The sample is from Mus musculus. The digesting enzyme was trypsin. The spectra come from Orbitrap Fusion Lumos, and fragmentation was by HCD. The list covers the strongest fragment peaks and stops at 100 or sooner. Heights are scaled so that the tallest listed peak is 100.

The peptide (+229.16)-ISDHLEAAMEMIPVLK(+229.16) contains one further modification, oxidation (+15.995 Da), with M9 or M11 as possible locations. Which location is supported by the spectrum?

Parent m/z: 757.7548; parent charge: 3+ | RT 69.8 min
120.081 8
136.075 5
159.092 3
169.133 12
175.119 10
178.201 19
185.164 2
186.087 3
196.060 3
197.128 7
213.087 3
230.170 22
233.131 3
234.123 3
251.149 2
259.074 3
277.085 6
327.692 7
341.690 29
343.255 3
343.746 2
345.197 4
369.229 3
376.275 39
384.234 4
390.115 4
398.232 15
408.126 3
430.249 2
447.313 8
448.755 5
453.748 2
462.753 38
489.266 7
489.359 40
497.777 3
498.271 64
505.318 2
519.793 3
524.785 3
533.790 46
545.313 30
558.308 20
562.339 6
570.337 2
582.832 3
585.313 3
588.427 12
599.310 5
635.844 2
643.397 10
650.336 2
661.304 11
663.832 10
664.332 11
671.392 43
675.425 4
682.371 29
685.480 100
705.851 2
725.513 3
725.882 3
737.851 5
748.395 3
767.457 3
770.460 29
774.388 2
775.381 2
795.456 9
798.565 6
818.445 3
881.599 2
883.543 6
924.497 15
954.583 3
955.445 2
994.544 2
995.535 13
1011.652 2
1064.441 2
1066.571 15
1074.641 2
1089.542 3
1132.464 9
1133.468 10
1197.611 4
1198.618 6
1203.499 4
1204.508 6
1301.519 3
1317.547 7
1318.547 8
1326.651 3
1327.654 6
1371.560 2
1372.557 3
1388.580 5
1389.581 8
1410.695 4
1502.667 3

It sits on M11: (+229.16)-ISDHLEAAMEM(+15.99)IPVLK(+229.16). b9++ at 599.310, b10++ at 663.832 and b9 at 1197.611 can be explained by M11 but not by M9.

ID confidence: high
What each peak is: y1 +K(+229.16) (376.275); y2 +L (489.359); y3 +V (588.427); y4 +P (685.480); y5 +I (798.565); y7 +EM(+15.99) (1074.641); b1 +(+229.16)-I (343.255); b3 +SD (545.313); b4 +H (682.371); b4++ (341.690); b5 +L (795.456); b5++ (398.232); b6 +E (924.497); b6++ (462.753); b7 +A (995.535); b7++ (498.271); b8 +A (1066.571); b8++ (533.790); b9 +M (1197.611); b9++ (599.310); b10 +E (1326.651); b10++ (663.832); y6-CH4SO (881.599); b6-H2O++ (453.748); b7-H2O++ (489.266); b8-H2O++ (524.785); a5 (767.457); internal-PV-CO (169.133); internal-PV (197.128); internal-HL (251.149); internal-EM(+15.99)-H2O (259.074); internal-EM(+15.99) (277.085); internal-MEM(+15.99)-H2O (390.115); internal-MEM(+15.99) (408.126); intact tag (230.170); b10++ isotope (664.332); b9 isotope (1198.618)